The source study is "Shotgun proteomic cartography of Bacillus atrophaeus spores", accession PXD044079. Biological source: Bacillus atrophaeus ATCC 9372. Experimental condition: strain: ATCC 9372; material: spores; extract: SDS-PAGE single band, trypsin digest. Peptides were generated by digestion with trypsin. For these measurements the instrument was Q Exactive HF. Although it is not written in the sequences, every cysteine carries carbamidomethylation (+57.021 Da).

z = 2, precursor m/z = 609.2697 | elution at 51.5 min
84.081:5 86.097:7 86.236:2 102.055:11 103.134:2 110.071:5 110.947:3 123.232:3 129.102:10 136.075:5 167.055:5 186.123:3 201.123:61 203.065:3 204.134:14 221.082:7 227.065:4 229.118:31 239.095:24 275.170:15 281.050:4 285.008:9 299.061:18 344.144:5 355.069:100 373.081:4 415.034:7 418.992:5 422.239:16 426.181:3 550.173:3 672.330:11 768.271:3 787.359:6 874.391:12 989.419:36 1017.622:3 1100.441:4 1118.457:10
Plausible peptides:
1. VEDSDSYFAGK, probability 99%
Chemical formula: C53H76N12O21
Calculated monoisotopic mass: 1216.5248 Da
Error: +0.0 ppm
Explained intensity: 54%
Bonds covered: 8 of 10
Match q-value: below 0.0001
From protein: DNA ligase (ligA, A0ABN3Z7M8)
Residues: 588-598
Protein's organism: Bacillus atrophaeus
Residues the ladder does not order: S6-Y7, G10-K11
Labelled peaks:
  84.081 immonium K-17
  102.055 immonium E
  129.102 y1-18
  136.075 immonium Y
  186.123 y2-18
  201.123 a2
  203.065 int(DS)
  204.134 y2
  229.118 b2
  275.170 y3
  344.144 b3
  422.239 y4
  672.330 y6
  787.359 y7
  874.391 y8
  989.419 y9
  1100.441 y10-18
  1118.457 y10